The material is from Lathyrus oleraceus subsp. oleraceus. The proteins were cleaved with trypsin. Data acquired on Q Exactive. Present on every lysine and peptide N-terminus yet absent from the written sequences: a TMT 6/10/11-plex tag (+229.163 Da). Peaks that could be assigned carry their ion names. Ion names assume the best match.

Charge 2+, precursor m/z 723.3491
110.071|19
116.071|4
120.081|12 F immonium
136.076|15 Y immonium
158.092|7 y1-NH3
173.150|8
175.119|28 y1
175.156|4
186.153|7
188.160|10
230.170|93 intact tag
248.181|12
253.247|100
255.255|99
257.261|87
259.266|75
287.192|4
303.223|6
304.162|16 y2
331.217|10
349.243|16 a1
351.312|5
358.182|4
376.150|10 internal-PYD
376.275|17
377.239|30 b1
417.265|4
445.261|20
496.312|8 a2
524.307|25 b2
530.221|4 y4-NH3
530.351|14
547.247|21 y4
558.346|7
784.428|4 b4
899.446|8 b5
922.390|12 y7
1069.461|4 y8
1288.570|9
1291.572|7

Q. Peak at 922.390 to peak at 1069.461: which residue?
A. The separation is 147.071, consistent with phenylalanine (F) at residue mass 147.068.

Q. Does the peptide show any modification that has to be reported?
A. Modifications to report: none.

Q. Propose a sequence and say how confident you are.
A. {"FFPYDNEER": "99%"}

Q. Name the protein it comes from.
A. p54 protein (p54, O49927, Pisum sativum), residues 466 to 474.

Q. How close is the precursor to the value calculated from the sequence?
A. The computed m/z is 723.3486; the error is therefore +0.7 ppm.